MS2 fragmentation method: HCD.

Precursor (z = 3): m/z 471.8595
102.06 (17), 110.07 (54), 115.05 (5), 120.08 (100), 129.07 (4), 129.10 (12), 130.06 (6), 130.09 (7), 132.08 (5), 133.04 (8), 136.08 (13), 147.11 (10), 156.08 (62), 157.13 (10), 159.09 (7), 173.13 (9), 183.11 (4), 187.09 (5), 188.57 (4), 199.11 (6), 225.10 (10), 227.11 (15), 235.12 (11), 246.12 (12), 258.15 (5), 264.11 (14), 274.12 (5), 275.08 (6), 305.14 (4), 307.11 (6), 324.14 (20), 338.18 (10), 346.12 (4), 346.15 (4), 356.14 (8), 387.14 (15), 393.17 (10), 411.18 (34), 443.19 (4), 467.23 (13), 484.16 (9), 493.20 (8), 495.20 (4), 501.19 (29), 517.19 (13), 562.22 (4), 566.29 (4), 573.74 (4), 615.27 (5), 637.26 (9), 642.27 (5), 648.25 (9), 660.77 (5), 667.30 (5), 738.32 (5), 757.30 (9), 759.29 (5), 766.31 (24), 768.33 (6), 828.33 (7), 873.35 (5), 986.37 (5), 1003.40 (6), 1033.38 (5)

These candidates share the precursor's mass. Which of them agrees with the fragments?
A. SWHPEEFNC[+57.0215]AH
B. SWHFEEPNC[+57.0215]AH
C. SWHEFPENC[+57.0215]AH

A fits best. Matches among the b and y ions: 10 for A, 7 for B and 7 for C.

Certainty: very strong
Identified fragments: {"E immonium": 102.06, "H immonium": 110.07, "F immonium": 120.08, "C(cam) immonium": 133.04, "y1": 156.08, "W immonium": 159.09, "y2": 227.11, "int HP": 235.12, "a2": 246.12, "b2": 274.12, "int NC[+57.0215]": 275.08, "int WH": 324.14, "int NC[+57.0215]A": 346.12, "int PEE": 356.14, "y3": 387.14, "b3-H2O": 393.17, "b3": 411.18, "y4-NH3": 484.16, "y8-H2O(2+)": 493.20, "y4": 501.19, "y9-NH3(2+)": 562.22, "b5": 637.26, "y5": 648.25, "a6": 738.32, "y6-H2O": 759.29, "b6": 766.31, "y8-NH3": 986.37, "y8": 1003.40}